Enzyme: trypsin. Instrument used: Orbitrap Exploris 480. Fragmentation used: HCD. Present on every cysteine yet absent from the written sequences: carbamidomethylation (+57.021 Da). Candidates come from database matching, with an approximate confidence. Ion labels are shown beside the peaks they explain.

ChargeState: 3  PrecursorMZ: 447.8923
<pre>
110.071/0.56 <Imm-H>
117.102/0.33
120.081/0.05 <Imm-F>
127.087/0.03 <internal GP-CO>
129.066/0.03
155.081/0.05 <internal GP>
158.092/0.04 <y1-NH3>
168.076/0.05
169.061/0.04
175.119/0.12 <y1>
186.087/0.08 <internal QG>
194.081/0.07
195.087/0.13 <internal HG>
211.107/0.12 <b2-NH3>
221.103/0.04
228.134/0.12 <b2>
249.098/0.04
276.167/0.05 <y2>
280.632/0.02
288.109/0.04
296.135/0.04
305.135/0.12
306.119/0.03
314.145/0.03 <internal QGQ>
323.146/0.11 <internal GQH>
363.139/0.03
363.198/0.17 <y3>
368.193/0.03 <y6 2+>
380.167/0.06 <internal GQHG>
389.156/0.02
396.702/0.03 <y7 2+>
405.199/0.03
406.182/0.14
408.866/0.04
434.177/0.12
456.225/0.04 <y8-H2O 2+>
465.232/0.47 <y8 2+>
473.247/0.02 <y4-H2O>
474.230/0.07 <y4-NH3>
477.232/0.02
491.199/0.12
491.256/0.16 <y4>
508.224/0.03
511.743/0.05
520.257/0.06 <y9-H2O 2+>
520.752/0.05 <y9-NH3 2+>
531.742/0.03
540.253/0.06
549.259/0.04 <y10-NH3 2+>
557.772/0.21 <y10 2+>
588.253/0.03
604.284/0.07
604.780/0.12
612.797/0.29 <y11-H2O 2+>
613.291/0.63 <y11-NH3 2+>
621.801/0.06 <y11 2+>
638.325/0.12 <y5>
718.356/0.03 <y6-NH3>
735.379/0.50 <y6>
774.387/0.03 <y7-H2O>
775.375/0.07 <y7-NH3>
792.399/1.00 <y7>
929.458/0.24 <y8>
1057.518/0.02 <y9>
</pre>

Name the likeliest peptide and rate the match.
VQGQHGPFQSTR
ID confidence: 99%